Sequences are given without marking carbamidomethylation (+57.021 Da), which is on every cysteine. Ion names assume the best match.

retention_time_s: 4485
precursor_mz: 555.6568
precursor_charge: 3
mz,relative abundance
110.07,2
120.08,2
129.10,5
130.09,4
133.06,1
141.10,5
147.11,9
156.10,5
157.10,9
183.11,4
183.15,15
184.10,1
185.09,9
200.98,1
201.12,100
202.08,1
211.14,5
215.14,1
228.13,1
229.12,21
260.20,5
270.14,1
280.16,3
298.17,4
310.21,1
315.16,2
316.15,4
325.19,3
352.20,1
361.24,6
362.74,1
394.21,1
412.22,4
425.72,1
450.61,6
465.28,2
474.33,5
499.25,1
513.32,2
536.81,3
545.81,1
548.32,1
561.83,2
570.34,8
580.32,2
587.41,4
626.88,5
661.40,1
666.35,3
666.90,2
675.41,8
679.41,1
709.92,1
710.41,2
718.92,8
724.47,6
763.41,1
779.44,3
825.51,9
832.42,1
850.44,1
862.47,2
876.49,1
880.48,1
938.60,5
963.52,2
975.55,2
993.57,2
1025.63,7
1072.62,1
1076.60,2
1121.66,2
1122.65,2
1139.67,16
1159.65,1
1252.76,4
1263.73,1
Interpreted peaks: y1 147.11 | y2 260.20 | y3 361.24 | y4 474.33 | y5 587.41 | y6 724.47 | y6²⁺ 362.74 | y7 825.51 | y8 938.60 | y9 1025.63 | y9²⁺ 513.32 | y10 1139.67 | y10²⁺ 570.34 | y11 1252.76 | y11²⁺ 626.88 | y12²⁺ 675.41 | y12³⁺ 450.61 | y13²⁺ 718.92 | b2 229.12 | b3 316.15 | y1-H2O 129.10 | y1-NH3 130.09 | y10-H2O 1121.66 | y10-NH3 1122.65 | y10-NH3²⁺ 561.83 | y12-NH3²⁺ 666.90 | y13-H2O²⁺ 709.92 | y13-NH3²⁺ 710.41 | a2 201.12 | internal SP-CO 157.10 | internal PI-CO 183.15 | internal SP 185.09 | internal NS 202.08 | internal PI 211.14 | internal LT 215.14 | internal IN 228.13 | internal ISP-H2O 280.16 | internal ISP 298.17 | internal INS 315.16 | internal PIN 325.19 | internal LTH 352.20 | internal SPIN 412.22 | internal LTHL 465.28 | Imm-H 110.07
Best candidate: DISPINSLTHLLTLK
Confidence in the match: confident, 99%
Modified residues: none
Elemental formula: C75H129N19O23
Error: -1.4 ppm
Bond coverage: 13 of 14
Measured neutral mass: 1663.949 Da
Order not shown by the fragments: D1-I2

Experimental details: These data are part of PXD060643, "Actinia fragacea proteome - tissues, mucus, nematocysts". Species of origin: Actinia fragacea. The digest was prepared with trypsin. Fragmentation by HCD; spectra measured on Q Exactive HF.